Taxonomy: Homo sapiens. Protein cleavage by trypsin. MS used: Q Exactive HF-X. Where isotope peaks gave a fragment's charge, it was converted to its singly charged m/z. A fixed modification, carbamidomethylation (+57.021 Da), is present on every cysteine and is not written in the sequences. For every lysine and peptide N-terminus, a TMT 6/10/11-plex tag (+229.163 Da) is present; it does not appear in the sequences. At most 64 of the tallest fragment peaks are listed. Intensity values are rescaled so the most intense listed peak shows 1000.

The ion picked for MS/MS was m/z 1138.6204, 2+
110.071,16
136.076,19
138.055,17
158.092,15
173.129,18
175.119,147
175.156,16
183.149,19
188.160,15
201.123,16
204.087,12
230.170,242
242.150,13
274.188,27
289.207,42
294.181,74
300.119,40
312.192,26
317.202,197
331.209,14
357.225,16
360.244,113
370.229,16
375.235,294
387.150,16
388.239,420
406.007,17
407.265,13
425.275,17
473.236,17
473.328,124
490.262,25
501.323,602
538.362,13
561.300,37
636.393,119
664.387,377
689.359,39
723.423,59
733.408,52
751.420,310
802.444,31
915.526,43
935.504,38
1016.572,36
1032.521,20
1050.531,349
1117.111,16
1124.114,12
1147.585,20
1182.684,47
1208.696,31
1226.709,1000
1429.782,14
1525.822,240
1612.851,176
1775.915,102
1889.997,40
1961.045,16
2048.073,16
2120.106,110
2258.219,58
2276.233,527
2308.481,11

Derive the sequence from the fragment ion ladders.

The precursor ion (m/z 1138.6204, charge 2+) has a neutral mass of 2275.226 Da.

y series read C-terminus first; origin at water plus a proton (19.018):
y1 175.119: +156.101 = R
y2 274.188: +99.069 = V
y3 375.235: +101.047 = T
y4 490.262: +115.027 = D
y5 561.300: +71.038 = A
y6 689.359: +128.059 = Q
y7 802.444: +113.085 = L/I
y8 915.526: +113.082 = L/I
y9 1016.572: +101.046 = T
y11 1226.709: +210.137 = perhaps L/I + P (order unknown)
y 1525.822: +299.113 = a gap, not read here
y 1612.851: +87.029 = S
y 1775.915: +163.064 = Y
Gap between the last y ion and the whole peptide (MH+): 500.32 = a gap, not read here

Take a proton (1.007) as the start and read the b series from the N-terminus:
b1 317.202: +316.195 = S with the terminal +229.16
b2 388.239: +71.037 = A
b3 501.323: +113.084 = L/I
b4 664.387: +163.064 = Y
b5 751.420: +87.033 = S
b7 935.504: +184.084 = perhaps P + S (order unknown)
b8 1050.531: +115.027 = D
b9 1147.585: +97.054 = P

Given the precursor mass, the b ion at 1147.585 and the y ion at 1016.572 break bonds that are 113.08 apart: L/I

Putting the steps together: SALYS<gap 184.084>DPLTLLQADTVR. This is not a full sequence. Each L may be isoleucine.

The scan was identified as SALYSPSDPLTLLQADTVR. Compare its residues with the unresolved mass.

184.084 = PS (calculated 184.085)
The whole peptide comes to 2275.226 Da, against 2275.226 measured.

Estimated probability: 0.99
Peak labels: 136.076 [immonium Y], 158.092 [y1-NH3], 173.129 [int TV-CO], 175.119 [y1], 201.123 [int TV], 230.170 [intact tag], 242.150 [int LQ], 274.188 [y2], 289.207 [a1], 294.181 [int PLT-H2O], 300.119 [int PSD], 312.192 [int PLT], 317.202 [b1], 357.225 [y3-H2O], 360.244 [a2], 370.229 [b2-H2O], 375.235 [y3], 387.150 [int SPSD], 388.239 [b2], 425.275 [int PLTL], 473.236 [y4-NH3], 473.328 [a3], 490.262 [y4], 501.323 [b3], 538.362 [int PLTLL], 561.300 [y5], 636.393 [a4], 664.387 [b4], 689.359 [y6], 723.423 [a5], 733.408 [b5-H2O], 751.420 [b5], 802.444 [y7], 915.526 [y8], 935.504 [b7], 1016.572 [y9], 1032.521 [b8-H2O], 1050.531 [b8], 1147.585 [b9], 1208.696 [y11-H2O], 1226.709 [y11], 1525.822 [y14], 1612.851 [y15], 1775.915 [y16], 2276.233 [precursor]